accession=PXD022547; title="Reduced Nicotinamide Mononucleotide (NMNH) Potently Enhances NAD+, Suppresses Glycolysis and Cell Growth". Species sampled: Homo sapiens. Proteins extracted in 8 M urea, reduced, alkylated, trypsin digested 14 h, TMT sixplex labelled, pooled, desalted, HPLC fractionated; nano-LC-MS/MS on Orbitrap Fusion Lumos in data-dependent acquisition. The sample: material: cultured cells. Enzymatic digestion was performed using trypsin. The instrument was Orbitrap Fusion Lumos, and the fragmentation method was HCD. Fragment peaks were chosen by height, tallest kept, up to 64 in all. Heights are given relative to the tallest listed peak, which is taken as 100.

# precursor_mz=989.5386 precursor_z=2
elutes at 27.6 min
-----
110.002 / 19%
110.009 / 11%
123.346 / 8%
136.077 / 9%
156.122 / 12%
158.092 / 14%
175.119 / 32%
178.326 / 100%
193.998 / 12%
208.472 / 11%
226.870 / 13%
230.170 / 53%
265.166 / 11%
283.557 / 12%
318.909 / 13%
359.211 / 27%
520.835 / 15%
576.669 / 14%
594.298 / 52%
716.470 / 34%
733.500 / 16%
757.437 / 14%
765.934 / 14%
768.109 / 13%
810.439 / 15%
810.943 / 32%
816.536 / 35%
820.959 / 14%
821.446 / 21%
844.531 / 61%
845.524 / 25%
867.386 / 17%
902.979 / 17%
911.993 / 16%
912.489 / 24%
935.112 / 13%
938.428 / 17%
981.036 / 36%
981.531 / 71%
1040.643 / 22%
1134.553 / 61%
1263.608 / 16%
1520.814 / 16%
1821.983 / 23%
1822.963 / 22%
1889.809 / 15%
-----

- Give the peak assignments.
  175.119 → y1+ +R
594.298 → y5+
867.386 → y8+ +GSE
938.428 → y9+ +A
1134.553 → y11+ +PV
810.439 → y13++ +K(tmt)Q
359.211 → b1+ +(tmt)-E
716.470 → b2+ +K(tmt)
844.531 → b3+ +Q
1040.643 → b5+ +PV
820.959 → b12++
158.092 → y1-NH3+
816.536 → a3+
981.036 → precursor-NH3++
136.077 → Y immonium
230.170 → intact tag
981.531 → precursor-NH3++ 13C

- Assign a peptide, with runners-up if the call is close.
  (tmt)-EK(tmt)QPVAGSEGAQYR
Conf.: very strong, 99%

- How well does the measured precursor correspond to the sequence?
  -3.0 ppm, based on a calculated m/z of 989.5415.

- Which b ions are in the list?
  b1, b2, b3, b5 and b12.

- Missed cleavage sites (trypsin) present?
  1 left uncut: after K2.